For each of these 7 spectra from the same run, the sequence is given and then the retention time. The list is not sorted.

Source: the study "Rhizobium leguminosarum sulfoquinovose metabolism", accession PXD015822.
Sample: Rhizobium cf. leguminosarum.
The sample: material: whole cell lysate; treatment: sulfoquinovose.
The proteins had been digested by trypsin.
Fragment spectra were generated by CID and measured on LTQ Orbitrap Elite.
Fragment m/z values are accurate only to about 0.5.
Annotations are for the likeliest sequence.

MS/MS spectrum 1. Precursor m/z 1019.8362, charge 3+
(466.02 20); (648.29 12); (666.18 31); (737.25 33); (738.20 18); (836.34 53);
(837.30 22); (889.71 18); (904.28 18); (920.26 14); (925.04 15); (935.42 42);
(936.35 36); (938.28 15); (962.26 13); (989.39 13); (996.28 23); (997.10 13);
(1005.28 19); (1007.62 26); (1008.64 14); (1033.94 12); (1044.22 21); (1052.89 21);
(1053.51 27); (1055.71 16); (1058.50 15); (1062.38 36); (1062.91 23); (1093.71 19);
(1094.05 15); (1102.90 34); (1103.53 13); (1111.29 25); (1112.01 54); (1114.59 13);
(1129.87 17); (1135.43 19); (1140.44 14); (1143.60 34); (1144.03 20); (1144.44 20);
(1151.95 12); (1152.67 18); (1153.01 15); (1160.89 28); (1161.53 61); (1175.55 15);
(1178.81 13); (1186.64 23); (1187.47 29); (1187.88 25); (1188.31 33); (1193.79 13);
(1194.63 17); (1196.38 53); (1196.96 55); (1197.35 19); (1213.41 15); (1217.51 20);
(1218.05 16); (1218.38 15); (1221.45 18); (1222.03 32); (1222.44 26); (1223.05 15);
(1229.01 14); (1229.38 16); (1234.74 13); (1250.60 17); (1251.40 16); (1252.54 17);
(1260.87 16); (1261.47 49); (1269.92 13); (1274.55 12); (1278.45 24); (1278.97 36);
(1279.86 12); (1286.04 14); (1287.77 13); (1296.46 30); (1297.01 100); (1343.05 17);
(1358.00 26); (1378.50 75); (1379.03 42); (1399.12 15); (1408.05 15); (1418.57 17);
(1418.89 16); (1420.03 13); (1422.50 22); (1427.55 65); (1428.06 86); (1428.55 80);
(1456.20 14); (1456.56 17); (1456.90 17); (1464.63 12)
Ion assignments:
* 466.02 = y4
* 666.18 = y6 +EA
* 737.25 = y7 +A
* 836.34 = y8 +V
* 935.42 = y9 +V
* 1135.43 = y11 +SL
* 1250.60 = y12 +D
* 1464.63 = y14 +DV
* 1094.05 = y20++
* 1186.64 = y22++ +NA
* 1222.03 = y23++ +A
* 1278.97 = y24++ +I
* 904.28 = b17++
* 1005.28 = b19++ +DS
* 1062.38 = b20++ +L
* 1112.01 = b21++ +V
* 1161.53 = b22++ +V
* 1196.96 = b23++ +A
* 1261.47 = b24++ +E
* 1297.01 = b25++ +A
* 1378.50 = b26++ +Y
* 1428.06 = b27++ +V
* 1456.20 = b28++ +G
* 738.20 = y7 13C
* 837.30 = y8 13C
* 1251.40 = y12 13C
Hits:
* TLESAIANAENNHDLDVDSLVVAEAYVGK | 99%
tR = 99.8 min

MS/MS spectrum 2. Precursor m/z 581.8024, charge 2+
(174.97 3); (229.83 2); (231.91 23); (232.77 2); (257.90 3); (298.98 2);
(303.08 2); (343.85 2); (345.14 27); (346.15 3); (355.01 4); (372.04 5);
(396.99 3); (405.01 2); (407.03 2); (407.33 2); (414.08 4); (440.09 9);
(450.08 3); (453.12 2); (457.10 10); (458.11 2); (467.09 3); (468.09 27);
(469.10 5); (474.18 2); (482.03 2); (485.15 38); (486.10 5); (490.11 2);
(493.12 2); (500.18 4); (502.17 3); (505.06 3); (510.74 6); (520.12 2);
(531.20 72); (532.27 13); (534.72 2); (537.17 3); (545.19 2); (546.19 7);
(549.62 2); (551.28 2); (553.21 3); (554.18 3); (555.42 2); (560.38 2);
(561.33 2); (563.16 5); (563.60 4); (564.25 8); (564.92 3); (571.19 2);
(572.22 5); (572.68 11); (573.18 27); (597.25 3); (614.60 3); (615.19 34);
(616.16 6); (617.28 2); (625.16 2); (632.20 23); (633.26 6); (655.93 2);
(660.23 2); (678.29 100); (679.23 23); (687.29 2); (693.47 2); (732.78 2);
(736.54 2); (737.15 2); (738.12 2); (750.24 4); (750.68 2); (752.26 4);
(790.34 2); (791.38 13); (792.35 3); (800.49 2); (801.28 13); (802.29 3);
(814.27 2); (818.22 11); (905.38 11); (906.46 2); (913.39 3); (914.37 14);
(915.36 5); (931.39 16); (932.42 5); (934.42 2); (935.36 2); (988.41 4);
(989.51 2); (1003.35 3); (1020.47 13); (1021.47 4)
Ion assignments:
* 174.97 = y1 +R
* 231.91 = y2 +G
* 345.14 = y3 +L
* 531.20 = y4 +W
* 678.29 = y5 +F
* 791.38 = y6 +L
* 905.38 = y7 +N
* 1020.47 = y8 +D
* 372.04 = b4
* 485.15 = b5 +L
* 632.20 = b6 +F
* 818.22 = b7 +W
* 931.39 = b8 +L
* 988.41 = b9 +G
* 355.01 = b4-NH3
* 467.09 = b5-H2O
* 468.09 = b5-NH3
* 615.19 = b6-NH3
* 801.28 = b7-NH3
* 913.39 = b8-H2O
* 914.37 = b8-NH3
* 790.34 = a7
* 572.68 = precursor-H2O++
* 469.10 = b5-NH3 13C
* 486.10 = b5 13C
* 532.27 = y4 13C
* 616.16 = b6-NH3 13C
* 633.26 = b6 13C
* 679.23 = y5 13C
* 792.35 = y6 13C
* 802.29 = b7-NH3 13C
* 906.46 = y7 13C
* 915.36 = b8-NH3 13C
* 932.42 = b8 13C
* 989.51 = b9 13C
* 1021.47 = y8 13C
Hits:
* AADNLFWLGR | 99%
tR = 78.7 min

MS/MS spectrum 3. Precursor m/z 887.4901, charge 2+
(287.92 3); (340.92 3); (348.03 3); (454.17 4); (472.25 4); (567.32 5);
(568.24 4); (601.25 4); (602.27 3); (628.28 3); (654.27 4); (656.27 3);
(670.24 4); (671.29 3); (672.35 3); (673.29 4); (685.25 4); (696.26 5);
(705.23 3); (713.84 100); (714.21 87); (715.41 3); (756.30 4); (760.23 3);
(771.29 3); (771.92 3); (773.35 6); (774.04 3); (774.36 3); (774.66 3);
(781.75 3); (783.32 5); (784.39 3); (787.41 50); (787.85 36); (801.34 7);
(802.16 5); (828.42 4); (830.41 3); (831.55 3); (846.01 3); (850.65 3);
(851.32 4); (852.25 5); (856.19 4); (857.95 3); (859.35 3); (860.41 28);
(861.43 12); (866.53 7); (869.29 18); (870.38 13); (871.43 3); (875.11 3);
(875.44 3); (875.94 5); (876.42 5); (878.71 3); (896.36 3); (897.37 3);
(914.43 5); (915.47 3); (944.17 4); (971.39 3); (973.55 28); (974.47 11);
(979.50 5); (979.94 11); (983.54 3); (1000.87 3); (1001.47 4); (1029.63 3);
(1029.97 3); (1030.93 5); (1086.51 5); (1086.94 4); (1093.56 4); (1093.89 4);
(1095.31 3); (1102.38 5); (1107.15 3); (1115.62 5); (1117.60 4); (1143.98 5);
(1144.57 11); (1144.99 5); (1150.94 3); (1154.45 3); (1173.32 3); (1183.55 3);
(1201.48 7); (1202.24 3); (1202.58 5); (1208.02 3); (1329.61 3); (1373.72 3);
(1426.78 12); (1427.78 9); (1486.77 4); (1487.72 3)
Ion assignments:
* 472.25 = y4
* 672.35 = y6 +AE
* 860.41 = y8 +ST
* 973.55 = y9 +I
* 1086.51 = y10 +I
* 1329.61 = y12 +QD
* 1426.78 = y13 +P
* 713.84 = y13++
* 787.41 = y14++ +F
* 801.34 = b7
* 914.43 = b8 +I
* 1001.47 = b9 +S
* 1373.72 = b13
* 1486.77 = b14 +I
* 670.24 = b6-H2O
* 783.32 = b7-H2O
* 896.36 = b8-H2O
* 983.54 = b9-H2O
* 802.16 = b7 13C
* 861.43 = y8 13C
* 915.47 = b8 13C
* 974.47 = y9 13C
* 1427.78 = y13 13C
* 1487.72 = b14 13C
Hits:
* SLFPQDIISTAEAIIR | 99%
tR = 116.8 min

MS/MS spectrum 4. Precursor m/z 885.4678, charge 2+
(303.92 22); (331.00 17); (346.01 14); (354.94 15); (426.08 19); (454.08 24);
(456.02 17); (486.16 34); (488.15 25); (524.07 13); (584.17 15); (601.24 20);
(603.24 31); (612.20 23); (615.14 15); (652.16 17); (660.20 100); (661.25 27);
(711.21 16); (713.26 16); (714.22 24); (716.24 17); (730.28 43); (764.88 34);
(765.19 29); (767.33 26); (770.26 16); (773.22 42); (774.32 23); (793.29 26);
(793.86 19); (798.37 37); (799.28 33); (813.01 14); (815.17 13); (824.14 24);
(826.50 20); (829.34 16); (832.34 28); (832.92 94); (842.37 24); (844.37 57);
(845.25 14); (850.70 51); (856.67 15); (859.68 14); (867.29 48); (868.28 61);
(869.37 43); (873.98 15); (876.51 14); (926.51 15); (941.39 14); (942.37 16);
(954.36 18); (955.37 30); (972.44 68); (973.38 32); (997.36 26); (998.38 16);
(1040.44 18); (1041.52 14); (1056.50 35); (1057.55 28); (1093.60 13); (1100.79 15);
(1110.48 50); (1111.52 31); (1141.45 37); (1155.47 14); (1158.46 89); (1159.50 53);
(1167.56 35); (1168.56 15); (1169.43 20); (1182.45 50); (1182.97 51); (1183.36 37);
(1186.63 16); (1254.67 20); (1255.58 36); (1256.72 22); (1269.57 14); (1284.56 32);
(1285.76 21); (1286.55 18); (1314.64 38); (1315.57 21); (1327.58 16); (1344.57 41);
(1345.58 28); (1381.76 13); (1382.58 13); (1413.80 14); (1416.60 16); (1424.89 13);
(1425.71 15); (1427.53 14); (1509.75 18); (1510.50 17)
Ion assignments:
* 346.01 = y4
* 488.15 = y6 +AA
* 603.24 = y7 +D
* 660.20 = y8 +G
* 773.22 = y9 +I
* 844.37 = y10 +A
* 972.44 = y11 +Q
* 1158.46 = y12 +W
* 1344.57 = y13 +W
* 793.29 = y15++ +QL
* 426.08 = b4
* 612.20 = b5 +W
* 798.37 = b6 +W
* 926.51 = b7 +Q
* 997.36 = b8 +A
* 1110.48 = b9 +I
* 1167.56 = b10 +G
* 954.36 = y11-H2O
* 1327.58 = y13-NH3
* 584.17 = a5
* 770.26 = a6
* 876.51 = precursor-H2O++
* 661.25 = y8 13C
* 774.32 = y9 13C
* 845.25 = y10 13C
* 973.38 = y11 13C
* 998.38 = b8 13C
* 1111.52 = b9 13C
* 1159.50 = y12 13C
* 1168.56 = b10 13C
* 1345.58 = y13 13C
Hits:
* LAQLWWQAIGDAAAGAK | 99%
tR = 98.3 min

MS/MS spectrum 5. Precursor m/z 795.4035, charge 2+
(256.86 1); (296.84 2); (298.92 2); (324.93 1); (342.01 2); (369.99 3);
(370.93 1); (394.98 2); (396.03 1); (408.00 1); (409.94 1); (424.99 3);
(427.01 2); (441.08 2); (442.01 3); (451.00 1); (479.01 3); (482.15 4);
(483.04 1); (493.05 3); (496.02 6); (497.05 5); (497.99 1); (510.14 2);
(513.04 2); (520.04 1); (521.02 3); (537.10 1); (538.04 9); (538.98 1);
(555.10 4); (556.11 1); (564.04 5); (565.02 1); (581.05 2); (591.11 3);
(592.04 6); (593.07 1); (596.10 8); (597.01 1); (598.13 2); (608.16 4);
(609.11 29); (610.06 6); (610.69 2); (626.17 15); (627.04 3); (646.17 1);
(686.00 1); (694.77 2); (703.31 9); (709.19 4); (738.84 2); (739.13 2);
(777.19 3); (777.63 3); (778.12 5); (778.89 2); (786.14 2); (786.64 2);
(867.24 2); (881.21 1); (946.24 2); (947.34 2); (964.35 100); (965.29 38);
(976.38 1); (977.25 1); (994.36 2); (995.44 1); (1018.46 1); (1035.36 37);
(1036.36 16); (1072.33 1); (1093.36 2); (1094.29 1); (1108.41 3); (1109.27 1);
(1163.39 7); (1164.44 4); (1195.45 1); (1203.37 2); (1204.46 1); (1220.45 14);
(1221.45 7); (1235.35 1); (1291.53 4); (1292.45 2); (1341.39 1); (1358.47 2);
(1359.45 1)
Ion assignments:
* 482.15 = y4
* 596.10 = y5 +N
* 709.19 = y6 +L
* 964.35 = y9 +PAS
* 1035.36 = y10 +A
* 1163.39 = y11 +Q
* 1220.45 = y12 +G
* 1291.53 = y13 +A
* 703.31 = y14++ +N
* 298.92 = b3 +IAN
* 369.99 = b4 +A
* 555.10 = b6 +GQ
* 626.17 = b7 +A
* 994.36 = b11
* 1108.41 = b12 +N
* 947.34 = y9-NH3
* 538.04 = b6-NH3
* 608.16 = b7-H2O
* 609.11 = b7-NH3
* 777.19 = b9-NH3
* 370.93 = b4 13C
* 483.04 = y4 13C
* 538.98 = b6-NH3 13C
* 556.11 = b6 13C
* 597.01 = y5 13C
* 610.06 = b7-NH3 13C
* 627.04 = b7 13C
* 965.29 = y9 13C
* 995.44 = b11 13C
* 1036.36 = y10 13C
* 1109.27 = b12 13C
* 1164.44 = y11 13C
* 1221.45 = y12 13C
* 1292.45 = y13 13C
Hits:
* IANAGQAPASLNSYGR | 99%
tR = 35.2 min

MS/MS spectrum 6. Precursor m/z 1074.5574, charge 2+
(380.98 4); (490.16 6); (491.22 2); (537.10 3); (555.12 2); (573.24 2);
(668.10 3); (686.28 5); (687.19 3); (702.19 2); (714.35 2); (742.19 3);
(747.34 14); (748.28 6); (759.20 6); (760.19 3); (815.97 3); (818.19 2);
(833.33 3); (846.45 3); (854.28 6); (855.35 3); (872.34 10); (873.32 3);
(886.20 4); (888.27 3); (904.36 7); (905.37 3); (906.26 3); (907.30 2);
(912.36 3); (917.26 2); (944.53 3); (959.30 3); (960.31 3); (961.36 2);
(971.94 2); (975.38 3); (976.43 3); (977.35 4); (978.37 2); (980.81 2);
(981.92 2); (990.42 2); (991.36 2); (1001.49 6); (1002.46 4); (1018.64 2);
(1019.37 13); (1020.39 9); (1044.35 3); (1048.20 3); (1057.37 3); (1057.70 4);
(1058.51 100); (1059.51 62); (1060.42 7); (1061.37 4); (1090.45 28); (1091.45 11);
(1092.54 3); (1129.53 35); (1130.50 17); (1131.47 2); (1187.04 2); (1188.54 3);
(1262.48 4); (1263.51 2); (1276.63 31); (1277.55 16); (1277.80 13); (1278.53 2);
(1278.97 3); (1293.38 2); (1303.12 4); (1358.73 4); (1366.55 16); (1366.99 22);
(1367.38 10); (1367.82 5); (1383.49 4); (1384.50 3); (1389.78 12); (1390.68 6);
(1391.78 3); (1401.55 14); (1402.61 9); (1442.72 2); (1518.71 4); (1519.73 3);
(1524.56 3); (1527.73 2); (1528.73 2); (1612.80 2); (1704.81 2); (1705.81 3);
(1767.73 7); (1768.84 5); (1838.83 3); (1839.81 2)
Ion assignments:
* 380.98 = y3 +AYK
* 747.34 = y7
* 846.45 = y8 +V
* 1058.51 = y10 +PD
* 1129.53 = y11 +A
* 1276.63 = y12 +F
* 1389.78 = y13 +I
* 1518.71 = y14 +E
* 1704.81 = y15 +W
* 759.20 = b7
* 872.34 = b8 +I
* 1019.37 = b9 +F
* 1090.45 = b10 +A
* 1401.55 = b13 +PDV
* 1767.73 = b17
* 1838.83 = b18 +A
* 854.28 = b8-H2O
* 1383.49 = b13-H2O
* 991.36 = a9
* 748.28 = y7 13C
* 760.19 = b7 13C
* 855.35 = b8-H2O 13C
* 873.32 = b8 13C
* 1020.39 = b9 13C
* 1059.51 = y10 13C
* 1091.45 = b10 13C
* 1130.50 = y11 13C
* 1277.55 = y12 13C
* 1384.50 = b13-H2O 13C
* 1390.68 = y13 13C
* 1402.61 = b13 13C
* 1519.73 = y14 13C
* 1768.84 = b17 13C
* 1839.81 = b18 13C
Hits:
* ADSGIWEIFAPDVPIGVAYK | 99%
tR = 113.2 min

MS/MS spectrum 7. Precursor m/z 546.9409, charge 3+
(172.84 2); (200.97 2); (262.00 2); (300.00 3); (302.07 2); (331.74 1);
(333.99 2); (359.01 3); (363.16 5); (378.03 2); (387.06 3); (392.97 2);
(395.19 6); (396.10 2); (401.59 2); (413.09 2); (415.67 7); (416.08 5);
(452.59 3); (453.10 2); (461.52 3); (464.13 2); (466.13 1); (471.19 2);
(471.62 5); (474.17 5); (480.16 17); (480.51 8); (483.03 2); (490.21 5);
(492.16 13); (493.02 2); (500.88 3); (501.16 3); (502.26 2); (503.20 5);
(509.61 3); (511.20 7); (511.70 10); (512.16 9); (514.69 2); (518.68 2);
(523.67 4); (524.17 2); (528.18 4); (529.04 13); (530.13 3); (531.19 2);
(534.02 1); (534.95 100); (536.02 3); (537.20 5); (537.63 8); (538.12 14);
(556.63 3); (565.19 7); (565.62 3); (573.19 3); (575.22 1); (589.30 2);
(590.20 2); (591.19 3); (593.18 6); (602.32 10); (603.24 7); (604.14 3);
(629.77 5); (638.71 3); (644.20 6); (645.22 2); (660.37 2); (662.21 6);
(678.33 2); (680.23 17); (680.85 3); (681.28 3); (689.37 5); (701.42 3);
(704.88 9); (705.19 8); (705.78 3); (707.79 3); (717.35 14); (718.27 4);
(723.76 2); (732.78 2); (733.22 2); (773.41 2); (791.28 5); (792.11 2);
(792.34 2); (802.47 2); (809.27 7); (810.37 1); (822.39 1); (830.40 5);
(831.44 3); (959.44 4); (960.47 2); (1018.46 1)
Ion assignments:
* 262.00 = y2 +SR
* 363.16 = y3 +T
* 492.16 = y4 +E
* 593.18 = y5 +T
* 680.23 = y6 +S
* 809.27 = y7 +E
* 490.21 = b4
* 717.35 = b6 +IN
* 830.40 = b7 +L
* 415.67 = b7++
* 959.44 = b8 +E
* 480.16 = b8++
* 523.67 = b9++ +S
* 638.71 = b11++ +TE
* 474.17 = y4-H2O
* 662.21 = y6-H2O
* 493.02 = y4 13C
* 718.27 = b6 13C
* 810.37 = y7 13C
* 831.44 = b7 13C
* 960.47 = b8 13C
Hits:
* RFDAINLESTETSR | 99%
tR = 43.5 min